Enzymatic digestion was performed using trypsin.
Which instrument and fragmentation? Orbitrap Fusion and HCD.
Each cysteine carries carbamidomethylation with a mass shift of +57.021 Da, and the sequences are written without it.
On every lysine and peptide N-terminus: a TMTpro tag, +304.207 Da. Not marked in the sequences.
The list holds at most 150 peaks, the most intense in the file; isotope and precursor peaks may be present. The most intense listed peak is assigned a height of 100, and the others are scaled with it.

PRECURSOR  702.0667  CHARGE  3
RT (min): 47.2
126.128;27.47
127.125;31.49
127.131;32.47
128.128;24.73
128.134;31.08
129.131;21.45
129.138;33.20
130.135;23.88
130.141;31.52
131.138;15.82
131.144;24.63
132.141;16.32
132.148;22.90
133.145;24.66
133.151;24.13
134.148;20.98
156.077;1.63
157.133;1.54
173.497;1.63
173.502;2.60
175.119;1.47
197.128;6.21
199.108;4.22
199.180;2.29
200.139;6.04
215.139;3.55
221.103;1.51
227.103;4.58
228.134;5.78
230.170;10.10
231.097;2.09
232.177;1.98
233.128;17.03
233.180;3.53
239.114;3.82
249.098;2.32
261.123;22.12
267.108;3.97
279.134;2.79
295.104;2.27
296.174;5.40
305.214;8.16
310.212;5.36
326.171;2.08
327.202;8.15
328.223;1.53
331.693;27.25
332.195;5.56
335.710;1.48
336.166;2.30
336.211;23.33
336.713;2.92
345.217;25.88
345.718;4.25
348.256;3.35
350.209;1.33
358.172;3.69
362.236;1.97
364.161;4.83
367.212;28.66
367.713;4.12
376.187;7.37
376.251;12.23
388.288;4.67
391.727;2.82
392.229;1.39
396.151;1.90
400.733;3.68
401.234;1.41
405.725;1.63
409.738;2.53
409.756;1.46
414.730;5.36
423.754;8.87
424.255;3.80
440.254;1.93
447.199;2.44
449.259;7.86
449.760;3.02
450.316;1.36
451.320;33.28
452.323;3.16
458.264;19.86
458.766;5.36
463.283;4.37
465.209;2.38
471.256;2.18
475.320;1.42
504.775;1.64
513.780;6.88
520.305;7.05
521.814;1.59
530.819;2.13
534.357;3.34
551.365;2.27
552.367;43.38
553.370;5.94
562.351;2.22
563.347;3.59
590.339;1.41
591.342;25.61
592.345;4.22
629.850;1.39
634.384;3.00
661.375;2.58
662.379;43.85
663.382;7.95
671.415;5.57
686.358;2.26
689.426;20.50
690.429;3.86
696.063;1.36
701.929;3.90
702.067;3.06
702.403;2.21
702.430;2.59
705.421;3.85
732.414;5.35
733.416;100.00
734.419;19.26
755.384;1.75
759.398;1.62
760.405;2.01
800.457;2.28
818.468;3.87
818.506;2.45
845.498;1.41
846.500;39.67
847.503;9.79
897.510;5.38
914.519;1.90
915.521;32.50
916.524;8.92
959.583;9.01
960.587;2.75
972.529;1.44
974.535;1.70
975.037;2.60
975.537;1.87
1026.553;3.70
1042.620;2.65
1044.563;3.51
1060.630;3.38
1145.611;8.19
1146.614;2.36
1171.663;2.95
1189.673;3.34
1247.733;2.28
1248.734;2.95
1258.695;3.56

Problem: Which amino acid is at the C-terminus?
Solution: Lysine, written K.

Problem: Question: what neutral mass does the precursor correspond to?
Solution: Applying (m/z − 1.00728) × 3 yields 2103.178 Da.

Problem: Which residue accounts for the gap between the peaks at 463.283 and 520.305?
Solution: A residue mass of 57.021, that of glycine (G), matches the observed gap of 57.022.

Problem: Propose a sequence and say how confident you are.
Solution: ASGAAAIITEPEHTK, probability 0.99

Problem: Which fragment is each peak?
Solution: reporter ion (126.128), reporter ion (127.125), reporter ion (127.131), reporter ion (128.128), reporter ion (128.134), reporter ion (129.131), reporter ion (129.138), reporter ion (130.135), reporter ion (130.141), reporter ion (131.138), reporter ion (131.144), reporter ion (132.141), reporter ion (132.148), reporter ion (133.145), reporter ion (133.151), reporter ion (134.148), internal-IT-H2O (197.128), internal-EP-CO (199.108), internal-IT (215.139), internal-HT-H2O (221.103), internal-EP (227.103), internal-TE (231.097), internal-HT (239.114), internal-EH-H2O (249.098), internal-EH (267.108), whole tag (305.214), internal-IIT-H2O (310.212), internal-AAAI (327.202), internal-IIT (328.223), y3-H2O(2+) (336.211), y3-H2O(2+) M+1 (336.713), y3(2+) (345.217), y3(2+) M+1 (345.718), a1 (348.256), internal-PEH (364.161), b1 (376.251), y4-H2O(2+) (400.733), y4-H2O(2+) M+1 (401.234), y4(2+) (409.738), y5-H2O(2+) (449.259), y5-H2O(2+) M+1 (449.760), y1 (451.320), y1 M+1 (452.323), y5(2+) (458.264), y5(2+) M+1 (458.766), b2 (463.283), internal-PEHT (465.209), y6-H2O(2+) (513.780), b3 (520.305), y2-H2O (534.357), y2 (552.367), y2 M+1 (553.370), a4 (563.347), b4 (591.342), b4 M+1 (592.345), y8(2+) (629.850), a5 (634.384), b5 (662.379), b5 M+1 (663.382), y3-H2O (671.415), y3 (689.426), y3 M+1 (690.429), precursor-H2O(3+) (696.063), precursor(3+) (702.067), precursor(3+) M+1 (702.403), a6 (705.421), b6 (733.416), b6 M+1 (734.419), y4-H2O (800.457), y4 (818.468), a7 (818.506), b7 (846.500), b7 M+1 (847.503), y5-H2O (897.510), y5 (915.521), y5 M+1 (916.524), b8 (959.583), b8 M+1 (960.587), y6-H2O (1026.553), b9-H2O (1042.620), y6 (1044.563), b9 (1060.630), y7 (1145.611), y7 M+1 (1146.614), b10-H2O (1171.663), b10 (1189.673), y8 (1258.695)

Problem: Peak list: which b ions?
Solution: b1, b2, b3, b4, b5, b6, b7, b8, b9 and b10.